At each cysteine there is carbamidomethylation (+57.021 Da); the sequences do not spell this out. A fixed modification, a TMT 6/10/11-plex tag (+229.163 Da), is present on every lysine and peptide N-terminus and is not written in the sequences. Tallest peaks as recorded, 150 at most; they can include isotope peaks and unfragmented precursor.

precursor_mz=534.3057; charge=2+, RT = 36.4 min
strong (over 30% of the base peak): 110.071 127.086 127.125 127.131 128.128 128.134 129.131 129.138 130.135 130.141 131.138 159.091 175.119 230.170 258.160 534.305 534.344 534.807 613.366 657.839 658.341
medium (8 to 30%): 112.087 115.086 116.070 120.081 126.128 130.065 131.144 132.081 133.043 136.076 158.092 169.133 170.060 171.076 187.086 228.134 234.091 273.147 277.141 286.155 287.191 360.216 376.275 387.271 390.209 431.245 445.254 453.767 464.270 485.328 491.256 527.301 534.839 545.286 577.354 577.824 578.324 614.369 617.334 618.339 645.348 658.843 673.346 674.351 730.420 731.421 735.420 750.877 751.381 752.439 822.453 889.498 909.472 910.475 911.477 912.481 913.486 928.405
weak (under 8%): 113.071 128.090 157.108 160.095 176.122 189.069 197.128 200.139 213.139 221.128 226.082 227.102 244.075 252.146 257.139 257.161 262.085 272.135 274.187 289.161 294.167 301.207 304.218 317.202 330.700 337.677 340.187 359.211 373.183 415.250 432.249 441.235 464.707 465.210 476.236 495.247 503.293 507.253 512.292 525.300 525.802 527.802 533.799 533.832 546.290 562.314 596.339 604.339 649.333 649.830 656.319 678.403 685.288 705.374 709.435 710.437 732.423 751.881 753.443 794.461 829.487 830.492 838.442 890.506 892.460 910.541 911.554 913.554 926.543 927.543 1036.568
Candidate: SFLTGSAR (99%)
PTMs: only the fixed ones | Chemical formula: C44[13C]4H79N12[15N]O14 | Theoretical neutral mass: 1066.5974 Da | Precursor error: -0.5 ppm | Bond coverage: 7 of 7 | Protein match: UDP-glucuronosyltransferase 1A9 (Ugt1a9, Q62452) | Neutral mass: 1066.597 Da | Residues the ladder does not order: none
Assigned peaks:
- 175.119: y1+ +R
- 390.209: y4+ +GSA
- 491.256: y5+ +T
- 604.339: y6+ +L
- 317.202: b1+ +S
- 464.270: b2+ +F
- 577.354: b3+ +L
- 678.403: b4+ +T
- 735.420: b5+ +G
- 822.453: b6+ +S
- 157.108: y1-H2O+
- 158.092: y1-NH3+
- 373.183: y4-NH3+
- 794.461: a6+
- 525.300: prec-H2O++
- 534.305: prec++
- 112.087: Imm-R-NH3
- 120.081: Imm-F
- 230.170: whole tag
- 126.128: reporter
- 127.125: reporter
- 127.131: reporter
- 128.128: reporter
- 128.134: reporter
- 129.131: reporter
- 129.138: reporter
- 130.135: reporter
- 130.141: reporter
- 131.138: reporter
- 131.144: reporter
- 176.122: y1+ isotope
- 525.802: prec-H2O++ isotope
- 534.807: prec++ isotope

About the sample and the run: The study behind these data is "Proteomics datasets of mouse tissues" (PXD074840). The biological source of the sample is Mus musculus. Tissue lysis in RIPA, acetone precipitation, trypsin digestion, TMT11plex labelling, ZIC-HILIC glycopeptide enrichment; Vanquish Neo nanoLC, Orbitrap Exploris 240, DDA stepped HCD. Conditions of this sample: strain: C57BL/6N; sex: male and female mixed in TMT set. Proteolytic enzyme: trypsin. Instrument: Orbitrap Exploris 240; fragmentation: HCD.